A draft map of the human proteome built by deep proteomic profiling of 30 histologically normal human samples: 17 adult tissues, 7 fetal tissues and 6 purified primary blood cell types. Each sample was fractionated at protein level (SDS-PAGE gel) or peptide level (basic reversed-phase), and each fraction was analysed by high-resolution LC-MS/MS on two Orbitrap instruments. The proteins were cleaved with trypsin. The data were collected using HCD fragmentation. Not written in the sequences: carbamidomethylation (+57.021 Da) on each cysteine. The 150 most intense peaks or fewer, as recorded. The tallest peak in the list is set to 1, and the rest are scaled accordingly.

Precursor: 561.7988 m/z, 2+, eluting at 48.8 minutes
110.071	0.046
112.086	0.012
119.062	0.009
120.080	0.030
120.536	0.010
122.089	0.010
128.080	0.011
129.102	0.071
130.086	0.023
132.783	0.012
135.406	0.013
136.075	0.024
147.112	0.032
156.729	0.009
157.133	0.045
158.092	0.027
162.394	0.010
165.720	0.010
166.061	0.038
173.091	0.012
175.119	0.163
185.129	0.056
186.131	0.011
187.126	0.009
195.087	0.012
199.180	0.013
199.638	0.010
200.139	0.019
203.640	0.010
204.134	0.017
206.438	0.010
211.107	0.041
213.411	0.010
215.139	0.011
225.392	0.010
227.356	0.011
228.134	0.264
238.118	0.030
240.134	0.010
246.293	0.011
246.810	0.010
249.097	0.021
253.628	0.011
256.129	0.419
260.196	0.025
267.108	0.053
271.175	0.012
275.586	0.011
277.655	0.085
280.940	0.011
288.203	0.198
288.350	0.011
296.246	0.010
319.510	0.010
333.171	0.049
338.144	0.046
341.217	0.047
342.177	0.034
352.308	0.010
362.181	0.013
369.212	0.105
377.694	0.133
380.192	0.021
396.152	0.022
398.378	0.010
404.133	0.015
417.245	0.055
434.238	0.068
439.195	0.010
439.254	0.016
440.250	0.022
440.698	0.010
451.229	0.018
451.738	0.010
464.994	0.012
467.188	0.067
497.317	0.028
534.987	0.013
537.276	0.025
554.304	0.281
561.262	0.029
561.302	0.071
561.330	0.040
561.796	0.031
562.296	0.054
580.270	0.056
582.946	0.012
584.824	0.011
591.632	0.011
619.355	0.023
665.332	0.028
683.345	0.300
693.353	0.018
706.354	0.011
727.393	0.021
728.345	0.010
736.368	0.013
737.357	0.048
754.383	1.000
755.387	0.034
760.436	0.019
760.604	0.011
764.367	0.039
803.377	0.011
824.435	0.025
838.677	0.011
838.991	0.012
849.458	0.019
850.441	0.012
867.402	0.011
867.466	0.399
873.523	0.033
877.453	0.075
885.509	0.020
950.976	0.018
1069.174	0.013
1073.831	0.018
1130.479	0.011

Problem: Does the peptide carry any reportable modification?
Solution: Yes, the peptide carries acetylation on the N-terminus.

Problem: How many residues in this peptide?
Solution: It has 9 residues.

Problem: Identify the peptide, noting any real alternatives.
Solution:
1. [Acetyl]-NVIAEHEIR, probability 99%

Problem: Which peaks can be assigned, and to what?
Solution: 110.07 imm. H, 112.09 imm. R-NH3, 157.13 int IA-CO, 158.09 y1-NH3, 175.12 y1, 185.13 int IA, 186.13 int IA isotope, 228.13 a2, 238.12 b2-H2O, 249.10 int EH-H2O, 256.13 b2, 267.11 int EH, 271.18 y2-NH3, 277.66 y4 2+, 288.20 y2, 333.17 y5-H2O 2+, 338.14 int AEH, 341.22 a3, 342.18 y5 2+, 362.18 int HEI-H2O, 369.21 b3, 377.69 y6 2+, 380.19 int HEI, 396.15 int EHE, 417.25 y3, 434.24 y7 2+, 440.25 b4, 451.23 int IAEH, 467.19 int AEHE, 537.28 y4-NH3, 554.30 y4, 561.80 p 2+, 665.33 y5-H2O, 683.35 y5, 706.35 b6, 736.37 y6-H2O, 737.36 y6-NH3, 754.38 y6, 755.39 y6 isotope, 849.46 y7-H2O, 850.44 y7-NH3, 867.47 y7

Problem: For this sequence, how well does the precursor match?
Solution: We calculate m/z 561.7987, so the error is +0.1 ppm.